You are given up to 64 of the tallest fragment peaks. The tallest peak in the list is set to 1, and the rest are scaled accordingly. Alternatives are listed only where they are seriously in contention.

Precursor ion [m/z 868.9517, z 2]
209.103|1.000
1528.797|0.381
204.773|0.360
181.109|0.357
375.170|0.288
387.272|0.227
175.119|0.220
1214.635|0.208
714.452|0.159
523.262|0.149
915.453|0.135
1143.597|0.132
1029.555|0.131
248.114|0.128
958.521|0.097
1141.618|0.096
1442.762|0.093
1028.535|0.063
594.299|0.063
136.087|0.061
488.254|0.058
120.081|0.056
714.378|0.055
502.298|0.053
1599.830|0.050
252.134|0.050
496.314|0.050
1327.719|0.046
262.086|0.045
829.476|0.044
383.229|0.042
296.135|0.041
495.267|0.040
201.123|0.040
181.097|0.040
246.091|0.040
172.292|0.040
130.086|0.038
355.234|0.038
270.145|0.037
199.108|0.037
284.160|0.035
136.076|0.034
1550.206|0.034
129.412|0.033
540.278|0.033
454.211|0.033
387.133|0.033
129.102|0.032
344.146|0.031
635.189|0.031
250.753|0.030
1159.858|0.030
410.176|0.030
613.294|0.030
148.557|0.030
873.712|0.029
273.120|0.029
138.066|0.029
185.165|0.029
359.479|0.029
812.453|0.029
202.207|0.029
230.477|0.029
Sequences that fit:
  HASNLANAEDIVDVLR - high
Modifications: none | Elemental formula: C73H121N23O26 | Calculated mass: 1735.8853 Da | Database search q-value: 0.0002 | Measured neutral mass: 1735.889 Da | Order not fixed by the main ion series: I11-V12, V14-L15
Fragment ions: {"b2": 209.103, "y14": 1528.797, "a2": 181.109, "y3": 387.272, "y1": 175.119, "y11": 1214.635, "y6": 714.452, "b5": 523.262, "y10": 1143.597, "y9": 1029.555, "y8": 958.521, "b6": 594.299, "y4": 502.298, "y15": 1599.830, "y12": 1327.719, "y7": 829.476, "b3": 296.135, "a5": 495.267, "b4": 410.176, "int(ASN)": 273.120, "y7-NH3": 812.453}

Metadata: For digestion, trypsin was used. The mass spectrometer was Q Exactive.